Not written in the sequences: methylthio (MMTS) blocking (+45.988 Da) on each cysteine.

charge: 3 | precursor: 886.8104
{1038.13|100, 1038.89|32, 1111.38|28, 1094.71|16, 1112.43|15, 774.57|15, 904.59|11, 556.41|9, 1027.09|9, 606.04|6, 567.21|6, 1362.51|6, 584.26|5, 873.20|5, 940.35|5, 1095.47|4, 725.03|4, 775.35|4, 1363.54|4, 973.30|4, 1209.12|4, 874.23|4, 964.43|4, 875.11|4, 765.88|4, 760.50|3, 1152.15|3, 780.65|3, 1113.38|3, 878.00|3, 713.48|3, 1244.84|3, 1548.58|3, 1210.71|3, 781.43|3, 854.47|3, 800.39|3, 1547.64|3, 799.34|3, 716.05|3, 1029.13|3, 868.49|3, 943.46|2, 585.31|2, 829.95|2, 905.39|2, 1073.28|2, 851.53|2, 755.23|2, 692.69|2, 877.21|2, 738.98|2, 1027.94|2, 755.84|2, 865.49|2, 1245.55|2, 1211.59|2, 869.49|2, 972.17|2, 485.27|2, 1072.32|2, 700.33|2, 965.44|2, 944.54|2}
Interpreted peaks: no ion series assigned
Suggested sequence: none found
Precursor neutral mass: 2657.409 Da

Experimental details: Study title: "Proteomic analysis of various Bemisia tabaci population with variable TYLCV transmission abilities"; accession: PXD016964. The analysed material came from Bemisia tabaci. Experimental condition: material: whole adult insects; medium: cotton seedlings. For digestion, trypsin was used. Data acquired on LTQ Orbitrap Velos. MS2 resolution: low (0.5 m/z tolerance).